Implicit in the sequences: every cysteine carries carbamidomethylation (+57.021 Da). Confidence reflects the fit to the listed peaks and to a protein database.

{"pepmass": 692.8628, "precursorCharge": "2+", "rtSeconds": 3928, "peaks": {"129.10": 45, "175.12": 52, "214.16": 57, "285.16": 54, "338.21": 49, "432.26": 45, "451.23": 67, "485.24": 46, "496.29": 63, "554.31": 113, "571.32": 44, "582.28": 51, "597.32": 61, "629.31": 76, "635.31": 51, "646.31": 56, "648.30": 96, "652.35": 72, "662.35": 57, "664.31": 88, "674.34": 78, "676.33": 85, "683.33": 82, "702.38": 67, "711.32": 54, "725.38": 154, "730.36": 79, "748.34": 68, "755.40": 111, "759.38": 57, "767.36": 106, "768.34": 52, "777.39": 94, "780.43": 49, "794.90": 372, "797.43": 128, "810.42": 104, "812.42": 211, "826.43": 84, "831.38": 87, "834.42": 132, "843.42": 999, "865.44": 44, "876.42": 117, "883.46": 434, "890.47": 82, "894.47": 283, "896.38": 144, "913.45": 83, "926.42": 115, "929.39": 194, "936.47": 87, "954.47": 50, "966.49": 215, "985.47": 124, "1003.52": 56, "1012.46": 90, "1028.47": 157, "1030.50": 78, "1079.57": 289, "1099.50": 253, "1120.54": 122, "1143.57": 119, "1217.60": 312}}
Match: QILM(+15.99)ASGATTFTK
Reliability: high
Chemical formula: C60H101N15O20S; Error: +3.1 ppm; Explained intensity: 21%; Backbone bonds with an ion: 6 of 12; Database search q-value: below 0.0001; Source protein: Pre-mRNA processing splicing factor PRP8 (BN1205_023800, B6KJP5); Position in protein: 1448-1460; Protein's organism: Toxoplasma gondii
Peak identities: 129.10 is y1-H2O, 214.16 is a2, 338.21 is b3-NH3, 485.24 is b4-NH3, 597.32 is y5, 725.38 is y7, 812.42 is y8, 865.44 is y9-H2O, 883.46 is y9, 966.49 is y10-CH4SO, 1030.50 is y10, 1120.54 is b11-NH3, 1143.57 is y11

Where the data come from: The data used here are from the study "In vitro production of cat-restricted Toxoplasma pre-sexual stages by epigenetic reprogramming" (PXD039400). The study covers Homo sapiens and Toxoplasma gondii RH. Experimental condition: strain: RH AP2XII-1 mAID / AP2XI-2 mAID; material: infected human foreskin fibroblast cells; genotype: AP2XII-1 and AP2XI-2 conditional double knockdown (auxin-inducible degron); treatment: indole-3-acetic acid (AP2 depletion); time: 48 h; medium: DMEM with 10% fetal bovine serum. Peptides were generated by digestion with trypsin. The peptides were measured on Q Exactive HF.